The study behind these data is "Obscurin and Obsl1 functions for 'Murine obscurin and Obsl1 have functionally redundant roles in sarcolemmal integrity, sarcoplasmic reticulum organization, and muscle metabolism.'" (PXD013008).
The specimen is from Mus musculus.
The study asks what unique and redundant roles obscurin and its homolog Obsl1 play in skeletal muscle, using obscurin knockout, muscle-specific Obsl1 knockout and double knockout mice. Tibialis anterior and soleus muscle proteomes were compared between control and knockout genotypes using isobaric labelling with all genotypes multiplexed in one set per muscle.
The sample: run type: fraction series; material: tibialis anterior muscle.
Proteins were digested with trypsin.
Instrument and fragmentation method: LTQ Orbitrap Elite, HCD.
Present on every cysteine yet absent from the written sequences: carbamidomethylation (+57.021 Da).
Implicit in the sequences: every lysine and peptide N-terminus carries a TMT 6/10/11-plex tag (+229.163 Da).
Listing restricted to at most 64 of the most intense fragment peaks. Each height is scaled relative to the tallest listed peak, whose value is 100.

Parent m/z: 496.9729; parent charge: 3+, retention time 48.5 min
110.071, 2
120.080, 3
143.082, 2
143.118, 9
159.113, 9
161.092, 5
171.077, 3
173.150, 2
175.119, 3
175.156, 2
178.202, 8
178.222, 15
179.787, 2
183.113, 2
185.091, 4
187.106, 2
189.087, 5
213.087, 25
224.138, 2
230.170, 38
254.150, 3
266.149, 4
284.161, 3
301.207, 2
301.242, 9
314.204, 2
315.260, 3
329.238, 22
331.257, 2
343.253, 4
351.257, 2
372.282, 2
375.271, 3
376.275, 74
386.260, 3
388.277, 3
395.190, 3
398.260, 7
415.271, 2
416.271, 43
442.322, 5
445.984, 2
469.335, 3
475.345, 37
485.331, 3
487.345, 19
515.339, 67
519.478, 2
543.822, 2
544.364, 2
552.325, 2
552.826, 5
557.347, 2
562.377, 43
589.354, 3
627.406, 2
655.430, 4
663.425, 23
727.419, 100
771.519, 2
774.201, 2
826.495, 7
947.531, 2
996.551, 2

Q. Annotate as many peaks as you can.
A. 376.28 y1, 475.35 y2, 562.38 y3, 663.43 y4, 329.24 b1, 416.27 b2, 515.34 b3, 727.42 b5, 826.50 b6, 544.36 y3-H2O, 398.26 b2-H2O, 996.55 b8-H2O, 301.24 a1, 388.28 a2, 487.35 a3, 159.11 internal SV-CO, 161.09 internal TS-CO, 171.08 internal TS-H2O, 185.09 internal PD-CO, 187.11 internal SV, 189.09 internal TS, 213.09 internal PD, 266.15 internal SVP-H2O, 284.16 internal SVP, 230.17 intact tag

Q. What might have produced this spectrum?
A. VSVPDVTSVK
Confidence in the match: near certain